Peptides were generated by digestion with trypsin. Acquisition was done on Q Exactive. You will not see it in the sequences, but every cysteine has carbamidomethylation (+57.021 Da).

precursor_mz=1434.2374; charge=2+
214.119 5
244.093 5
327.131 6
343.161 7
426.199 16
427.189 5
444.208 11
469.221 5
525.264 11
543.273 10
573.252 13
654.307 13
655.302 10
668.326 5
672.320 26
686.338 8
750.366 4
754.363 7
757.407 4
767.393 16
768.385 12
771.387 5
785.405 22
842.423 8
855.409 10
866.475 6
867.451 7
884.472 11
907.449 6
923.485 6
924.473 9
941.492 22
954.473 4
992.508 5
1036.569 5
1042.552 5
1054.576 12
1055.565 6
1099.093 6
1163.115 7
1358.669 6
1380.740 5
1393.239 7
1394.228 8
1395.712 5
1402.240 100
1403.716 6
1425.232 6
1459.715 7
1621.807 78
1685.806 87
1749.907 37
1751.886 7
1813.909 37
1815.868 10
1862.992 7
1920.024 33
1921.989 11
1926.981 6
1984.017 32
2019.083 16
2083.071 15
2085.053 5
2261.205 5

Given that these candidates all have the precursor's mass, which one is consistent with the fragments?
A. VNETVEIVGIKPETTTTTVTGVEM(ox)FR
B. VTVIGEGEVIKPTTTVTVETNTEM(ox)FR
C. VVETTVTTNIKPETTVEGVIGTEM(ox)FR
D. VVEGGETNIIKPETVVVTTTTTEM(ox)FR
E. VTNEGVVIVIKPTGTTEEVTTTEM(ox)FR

Answer: A
Series b and y, matched ions: 23 for A, 6 for B, 2 for C, 2 for D and 2 for E.

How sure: almost certain, 99%
Fragment ions: [(1402.240, "p-64^2+"), (1685.806, "y15"), (1621.807, "y15-64"), (1813.909, "y16"), (1749.907, "y16-64"), (1984.017, "y18"), (672.320, "b6"), (785.405, "b7"), (941.492, "b9"), (426.199, "b4-18"), (2019.083, "y19-64"), (767.393, "b7-18"), (2083.071, "y19"), (654.307, "b6-18"), (768.385, "b7-17"), (1054.576, "b10"), (444.208, "b4"), (525.264, "b5-18"), (884.472, "b8"), (855.409, "y7"), (655.302, "b6-17"), (543.273, "b5"), (924.473, "b9-17"), (754.363, "y6"), (867.451, "b8-17"), (1163.115, "y21^2+"), (343.161, "b3"), (1862.992, "y17-64"), (1459.715, "y13"), (1425.232, "p-18^2+"), (907.449, "y16^2+"), (923.485, "b9-18"), (866.475, "b8-18"), (1926.981, "y17"), (1358.669, "y12"), (992.508, "y18^2+"), (1395.712, "y13-64"), (2261.205, "y21-64"), (427.189, "b4-17"), (214.119, "b2"), (244.093, "internal NE"), (469.221, "y3"), (1036.569, "b10-18"), (954.473, "y8"), (757.407, "a7")]